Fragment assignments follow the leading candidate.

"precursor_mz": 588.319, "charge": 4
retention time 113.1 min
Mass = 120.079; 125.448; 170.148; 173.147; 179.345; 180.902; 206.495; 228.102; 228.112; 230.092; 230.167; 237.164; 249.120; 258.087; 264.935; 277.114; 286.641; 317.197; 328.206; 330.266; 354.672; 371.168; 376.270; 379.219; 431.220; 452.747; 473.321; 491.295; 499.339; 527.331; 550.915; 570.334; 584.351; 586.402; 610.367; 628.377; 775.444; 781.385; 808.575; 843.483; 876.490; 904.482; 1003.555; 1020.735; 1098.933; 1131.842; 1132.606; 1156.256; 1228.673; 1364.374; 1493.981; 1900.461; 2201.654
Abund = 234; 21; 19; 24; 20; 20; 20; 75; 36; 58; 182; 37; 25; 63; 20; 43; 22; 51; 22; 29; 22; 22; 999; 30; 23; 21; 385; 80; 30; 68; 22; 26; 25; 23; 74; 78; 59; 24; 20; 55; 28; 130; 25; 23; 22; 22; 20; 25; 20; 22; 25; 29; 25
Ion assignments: 376.27 y1, 473.32 y2, 237.16 y2^2, 586.40 y3, 843.48 y5, 317.20 b1, 527.33 b3, 628.38 b4, 775.44 b5, 904.48 b6, 1003.56 b7, 610.37 b4-H2O, 499.34 a3, 876.49 a6, 230.09 internal PC[+57.0215]-CO, 249.12 internal TF, 258.09 internal PC[+57.0215], 277.11 internal FE, 371.17 internal PC[+57.0215]I, 120.08 immonium F, 230.17 whole tag
Candidates:
  [+229.1629]-SPITFEVEEFVPC[+57.0215]IPK[+229.1629], secure
Modifications: a TMT 6/10/11-plex tag on the N-terminus, carbamidomethylation on C13 and a TMT 6/10/11-plex tag on K16; Calculated monoisotopic mass: 2349.2696 Da; Share of listed intensity explained: 76%; Cleavages seen: 10 of 15; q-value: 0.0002; Source protein: Dedicator of cytokinesis protein 9 (Dock9, Q8BIK4); Taxon: Mus musculus; Observed mass: 2349.247 Da

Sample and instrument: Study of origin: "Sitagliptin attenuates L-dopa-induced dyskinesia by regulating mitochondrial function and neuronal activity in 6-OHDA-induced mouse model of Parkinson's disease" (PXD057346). Organism of origin: Mus musculus. The protease used was trypsin. For these measurements the instrument was Orbitrap Exploris 240 and fragmentation was done by HCD.